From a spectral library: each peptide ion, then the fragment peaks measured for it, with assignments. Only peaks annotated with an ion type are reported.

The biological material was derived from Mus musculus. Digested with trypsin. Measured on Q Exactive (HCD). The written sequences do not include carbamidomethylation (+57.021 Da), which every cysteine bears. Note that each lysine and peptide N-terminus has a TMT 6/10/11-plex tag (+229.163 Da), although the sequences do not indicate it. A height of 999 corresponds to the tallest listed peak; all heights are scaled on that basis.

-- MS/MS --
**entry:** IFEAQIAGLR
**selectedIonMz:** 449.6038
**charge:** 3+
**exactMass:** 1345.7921
|mass/charge|relative abundance|annotation|
|---:|---:|---:|
|101.071|256|imm Q|
|102.055|215|imm E|
|112.087|42|imm R-17|
|120.081|239|imm F|
|143.118|105|internal GL-28|
|157.133|37|internal IA-28|
|158.092|197|y1-17|
|171.112|65|internal GL|
|175.119|465|y1|
|185.128|31|internal IA|
|200.103|81|internal AQ|
|214.155|35|internal QI-28|
|230.170|309|cleaved tag|
|242.149|110|internal QI|
|271.176|100|y2-17|
|277.118|29|internal FE|
|288.202|40|y2|
|315.259|189|a1|
|328.197|122|y3-17|
|343.254|467|b1|
|345.224|334|y3|
|399.235|117|y4-17|
|416.261|867|y4|
|462.328|62|a2|
|490.322|512|b2|
|512.318|28|y5-17|
|529.345|470|y5|
|591.369|174|a3|
|619.364|999|b3|
|640.377|163|y6-17|
|657.403|77|y6|
|662.406|62|a4|
|672.389|26|b4-18|
|690.401|349|b4|
|728.439|25|y7|
|790.464|73|a5|
|800.445|23|b5-18|
|818.459|212|b5|
How sure: 0.99

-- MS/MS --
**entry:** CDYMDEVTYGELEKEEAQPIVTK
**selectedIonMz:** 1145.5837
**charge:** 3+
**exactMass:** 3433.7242
|mass/charge|relative abundance|annotation|
|---:|---:|---:|
|136.075|103|imm Y|
|183.149|75|internal PI-28|
|211.144|66|internal PI|
|230.170|999|cleaved tag|
|362.206|72|a1|
|376.275|493|y1|
|390.200|177|b1|
|477.323|484|y2|
|505.227|626|b2|
|576.391|315|y3|
|640.295|59|a3|
|668.289|191|b3|
|786.527|858|y5|
|799.330|122|b4|
|800.986|115|y10^2|
|897.560|88|y6-17|
|914.358|529|b5|
|914.588|74|y6|
|922.051|76|y12^2|
|985.623|130|y7|
|1015.083|64|y14^2|
|1043.399|347|b6|
|1096.518|72|b14^2|
|1096.605|78|y15^2|
|1114.665|108|y8|
|1142.467|197|b7|
|1161.035|137|b15^2|
|1243.519|112|b8|
|1261.067|146|b17^2|
|1325.108|355|b18^2|
|1430.185|60|b20^2|
|1592.646|87|b11|
|1834.771|58|b13|
How sure: 0.99